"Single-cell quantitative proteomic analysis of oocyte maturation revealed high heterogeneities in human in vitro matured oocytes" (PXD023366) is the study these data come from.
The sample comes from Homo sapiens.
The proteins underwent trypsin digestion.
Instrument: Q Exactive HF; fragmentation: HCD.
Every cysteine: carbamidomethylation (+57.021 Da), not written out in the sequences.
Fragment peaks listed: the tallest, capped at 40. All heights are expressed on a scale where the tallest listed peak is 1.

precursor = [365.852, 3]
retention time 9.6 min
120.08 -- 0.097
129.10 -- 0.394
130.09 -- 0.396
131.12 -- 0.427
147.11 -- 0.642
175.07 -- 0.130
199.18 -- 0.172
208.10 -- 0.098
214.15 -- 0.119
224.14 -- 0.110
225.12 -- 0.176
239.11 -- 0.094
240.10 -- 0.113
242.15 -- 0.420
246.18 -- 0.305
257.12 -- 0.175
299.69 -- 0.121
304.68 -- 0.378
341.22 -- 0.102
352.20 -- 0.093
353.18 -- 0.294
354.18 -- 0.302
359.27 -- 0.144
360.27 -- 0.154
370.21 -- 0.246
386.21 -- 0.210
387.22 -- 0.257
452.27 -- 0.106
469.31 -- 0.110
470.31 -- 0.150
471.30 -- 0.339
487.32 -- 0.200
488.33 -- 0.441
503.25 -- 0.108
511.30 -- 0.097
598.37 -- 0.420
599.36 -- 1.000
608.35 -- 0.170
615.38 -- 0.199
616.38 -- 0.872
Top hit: DSVADPHNLK 0.90
Molecular formula: C46H74N14O17; Monoisotopic mass: 1094.5356 Da; Intensity explained: 24%; Cleavages seen: 3 of 9; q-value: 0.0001; Measured neutral mass: 1094.534 Da
Peak identities:
| m/z | ion |
|---|---|
| 147.11 | y1 |
| 130.09 | y1-NH3 |
| 129.10 | y1-H2O |
| 304.68 | y5^2+ |
| 353.18 | y6-H2O^2+ |
| 608.35 | y5 |
| 175.07 | a2 |
| 511.30 | y4 |